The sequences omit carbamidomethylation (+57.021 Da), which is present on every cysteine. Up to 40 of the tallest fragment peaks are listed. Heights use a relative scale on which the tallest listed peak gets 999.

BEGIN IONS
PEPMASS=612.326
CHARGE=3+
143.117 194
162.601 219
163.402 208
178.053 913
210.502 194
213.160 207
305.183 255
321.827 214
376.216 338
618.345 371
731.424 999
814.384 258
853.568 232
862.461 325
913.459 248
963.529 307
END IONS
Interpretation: SDIWSLGITMIELATGK
Match confidence: 0.90
PTMs: none | Calculated monoisotopic mass: 1833.9546 Da | Explained intensity: 47% | Backbone bonds with an ion: 6 of 16 | Precursor neutral mass: 1833.956 Da | Stretches of unproven order: S1-I8, E12-L13, T15-K17
Fragment matches:
y3 305.18
y4 376.22
y6 618.35
y7 731.42
y8 862.46
y9 963.53

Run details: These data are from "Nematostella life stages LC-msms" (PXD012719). Species: Nematostella vectensis. Peptides were generated by digestion with trypsin. Mass spectrometer: Q Exactive. Fragment peaks have been charge-reduced to 1+ wherever their charge could be determined.